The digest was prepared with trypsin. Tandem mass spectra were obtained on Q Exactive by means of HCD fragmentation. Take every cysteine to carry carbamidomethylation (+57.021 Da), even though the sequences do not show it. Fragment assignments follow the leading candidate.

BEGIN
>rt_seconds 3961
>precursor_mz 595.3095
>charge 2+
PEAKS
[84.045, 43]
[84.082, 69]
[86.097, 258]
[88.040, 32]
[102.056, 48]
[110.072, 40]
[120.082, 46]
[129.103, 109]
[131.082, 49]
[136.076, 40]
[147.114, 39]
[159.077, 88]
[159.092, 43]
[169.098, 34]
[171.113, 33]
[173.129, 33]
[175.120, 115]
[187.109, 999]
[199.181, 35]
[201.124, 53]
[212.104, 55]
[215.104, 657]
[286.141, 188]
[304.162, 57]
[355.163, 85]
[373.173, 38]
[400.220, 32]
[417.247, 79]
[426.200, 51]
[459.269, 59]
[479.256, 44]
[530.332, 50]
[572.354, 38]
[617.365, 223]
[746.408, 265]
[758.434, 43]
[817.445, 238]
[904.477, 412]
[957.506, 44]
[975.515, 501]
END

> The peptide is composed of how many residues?
It contains 11 residues.

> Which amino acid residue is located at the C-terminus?
The residue is arginine (R).

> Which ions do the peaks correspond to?
175.12 is y1 +R; 304.16 is y2 +E; 417.25 is y3 +L; 530.33 is y4 +L; 617.37 is y5 +S; 746.41 is y6 +E; 817.45 is y7 +A; 904.48 is y8 +S; 975.52 is y9 +A; 215.10 is b2 +DV; 286.14 is b3 +A; 373.17 is b4 +S; 400.22 is y3-17; 957.51 is y9-18; 479.26 is y9-18^2+; 355.16 is b4-18; 426.20 is b5-18; 88.04 is a1; 187.11 is a2; 131.08 is int. AS-28; 159.08 is int. AS; 171.11 is int. VA; 173.13 is int. SL-28; 201.12 is int. SL; 84.05 is E-18 immonium; 86.10 is L/I immonium; 102.06 is E immonium

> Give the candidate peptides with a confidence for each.
- DVASAESLLER | confident, 99%

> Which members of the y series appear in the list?
y1, y2, y3, y4, y5, y6, y7, y8 and y9.